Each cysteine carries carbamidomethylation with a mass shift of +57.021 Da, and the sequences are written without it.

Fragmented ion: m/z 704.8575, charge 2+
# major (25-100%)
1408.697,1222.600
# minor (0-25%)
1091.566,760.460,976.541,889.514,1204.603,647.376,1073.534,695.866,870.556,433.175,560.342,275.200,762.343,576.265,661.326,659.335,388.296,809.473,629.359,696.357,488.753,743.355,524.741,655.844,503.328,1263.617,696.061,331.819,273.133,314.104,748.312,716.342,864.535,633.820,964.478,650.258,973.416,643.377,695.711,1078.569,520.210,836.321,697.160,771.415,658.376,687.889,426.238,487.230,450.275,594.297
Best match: SVMDSELSGDLKK (very high)
PTMs: none
Error: +6.3 ppm
Matched intensity: 48%
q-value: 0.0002
Measured neutral mass: 1407.700 Da
Order not fixed by the main ion series: L11-K13
Matched peaks: y3 388.296; b4 433.175; y4 503.328; b5 520.210; y5 560.342; y6-H2O 629.359; y6 647.376; y12^2 661.326; p-NH3^2 696.357; y7 760.460; b7 762.343; y8 889.514; y9 976.541; y10-H2O 1073.534; y10 1091.566; y11-H2O 1204.603; y11 1222.600

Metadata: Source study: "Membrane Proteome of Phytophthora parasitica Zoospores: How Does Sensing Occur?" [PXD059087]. Biological source: Phytophthora nicotianae. Recorded for this sample: material: zoospore flagella membrane fraction; time: zoospore stage; medium: V8 liquid medium, then 2% water agar for 7 days, zoospores released in water; extract: membrane-enriched (Mem-PER), SDS-PAGE gel band in-gel tryptic digest. The proteins had been digested by trypsin. Measured on timsTOF Pro.